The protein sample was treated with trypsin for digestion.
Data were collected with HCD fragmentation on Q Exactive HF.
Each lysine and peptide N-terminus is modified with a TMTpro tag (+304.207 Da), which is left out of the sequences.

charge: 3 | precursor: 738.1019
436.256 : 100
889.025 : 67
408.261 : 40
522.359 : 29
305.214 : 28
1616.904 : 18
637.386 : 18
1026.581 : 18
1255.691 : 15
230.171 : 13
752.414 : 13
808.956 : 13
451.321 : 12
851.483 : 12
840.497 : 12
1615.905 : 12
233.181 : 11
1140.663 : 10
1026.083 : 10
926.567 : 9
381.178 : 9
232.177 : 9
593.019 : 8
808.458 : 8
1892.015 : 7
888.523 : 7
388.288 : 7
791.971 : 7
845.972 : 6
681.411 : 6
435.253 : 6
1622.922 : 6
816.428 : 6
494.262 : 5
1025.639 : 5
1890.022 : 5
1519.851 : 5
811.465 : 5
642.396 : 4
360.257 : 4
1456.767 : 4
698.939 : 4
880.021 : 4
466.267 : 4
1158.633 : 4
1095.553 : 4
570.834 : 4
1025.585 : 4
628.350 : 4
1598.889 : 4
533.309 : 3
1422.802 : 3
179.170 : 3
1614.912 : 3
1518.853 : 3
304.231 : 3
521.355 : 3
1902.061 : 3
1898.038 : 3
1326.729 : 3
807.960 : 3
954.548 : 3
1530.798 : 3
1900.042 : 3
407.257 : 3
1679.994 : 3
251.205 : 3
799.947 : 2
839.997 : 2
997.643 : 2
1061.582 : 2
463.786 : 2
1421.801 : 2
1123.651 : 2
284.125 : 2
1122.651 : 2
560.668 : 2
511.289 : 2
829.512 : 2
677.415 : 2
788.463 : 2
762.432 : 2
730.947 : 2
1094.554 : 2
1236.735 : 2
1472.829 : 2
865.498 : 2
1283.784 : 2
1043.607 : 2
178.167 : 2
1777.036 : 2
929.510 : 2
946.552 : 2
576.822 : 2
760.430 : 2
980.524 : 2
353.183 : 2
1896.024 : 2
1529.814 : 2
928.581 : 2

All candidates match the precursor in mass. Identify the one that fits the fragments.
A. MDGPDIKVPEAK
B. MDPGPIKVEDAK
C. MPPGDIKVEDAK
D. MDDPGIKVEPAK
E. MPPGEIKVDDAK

Candidate E: MPPGEIKVDDAK. Matched b and y ions per candidate: 6 for A, 9 for B, 13 for C, 6 for D and 21 for E.

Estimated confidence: 0.99
Peaks accounted for: 451.32 -> y1, 522.36 -> y2, 637.39 -> y3, 752.41 -> y4, 851.48 -> y5, 1283.78 -> y6, 642.40 -> y6^2+, 698.94 -> y7^2+, 791.97 -> y9^2+, 1679.99 -> y10, 840.50 -> y10^2+, 560.67 -> y10^3+, 1777.04 -> y11, 889.03 -> y11^2+, 593.02 -> y11^3+, 436.26 -> b1, 533.31 -> b2, 816.43 -> b5, 929.51 -> b6, 681.41 -> b7^2+, 730.95 -> b8^2+, 788.46 -> b9^2+, 845.97 -> b10^2+, 880.02 -> y11-H2O^2+, 408.26 -> a1, 284.13 -> internal-PGE, 381.18 -> internal-PPGE, 494.26 -> internal-PPGEI, 762.43 -> internal-KVDD, 829.51 -> internal-PGEIK, 926.57 -> internal-PPGEIK, 928.58 -> internal-PGEIKV, 305.21 -> intact tag